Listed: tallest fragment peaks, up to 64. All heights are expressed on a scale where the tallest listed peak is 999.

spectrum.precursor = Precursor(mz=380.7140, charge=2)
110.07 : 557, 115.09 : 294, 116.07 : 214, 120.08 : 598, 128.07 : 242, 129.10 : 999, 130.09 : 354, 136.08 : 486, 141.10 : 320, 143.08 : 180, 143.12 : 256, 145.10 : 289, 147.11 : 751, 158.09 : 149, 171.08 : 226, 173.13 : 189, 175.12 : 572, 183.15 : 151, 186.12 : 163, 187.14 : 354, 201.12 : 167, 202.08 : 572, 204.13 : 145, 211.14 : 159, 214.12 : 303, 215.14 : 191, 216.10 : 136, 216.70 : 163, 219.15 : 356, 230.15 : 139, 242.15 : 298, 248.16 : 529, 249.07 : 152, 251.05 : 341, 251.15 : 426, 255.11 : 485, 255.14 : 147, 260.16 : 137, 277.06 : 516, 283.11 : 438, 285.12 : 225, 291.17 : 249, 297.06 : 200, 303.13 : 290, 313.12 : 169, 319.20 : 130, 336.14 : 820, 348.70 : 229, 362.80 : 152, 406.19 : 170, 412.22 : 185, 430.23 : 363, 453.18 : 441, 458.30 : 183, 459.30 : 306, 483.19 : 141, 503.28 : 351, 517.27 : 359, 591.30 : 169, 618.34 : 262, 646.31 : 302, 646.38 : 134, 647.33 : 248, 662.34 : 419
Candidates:
* AADLVSGK (confidence 0.75)
* LSGLGEGK (confidence 0.15)
Another sequence also explains some of the peaks.
Precursor neutral mass: 759.413 Da
Fragment ions, assuming the first: 115.09 a2 | 129.10 y1-H2O | 130.09 y1-NH3 | 143.08 b2 | 147.11 y1 | 186.12 y2-H2O | 204.13 y2 | 291.17 y3 | 618.34 y6

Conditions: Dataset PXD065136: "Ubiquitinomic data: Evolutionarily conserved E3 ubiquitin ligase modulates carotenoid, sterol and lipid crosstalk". organism=Phaffia rhodozyma. Conditions of this sample: strain: CBS 6938; material: cells; time: 12 h culture; extract: K-ε-GG ubiquitin remnant peptide enrichment. Cleavage enzyme: trypsin. Instrument and fragmentation method: Q Exactive HF-X, HCD.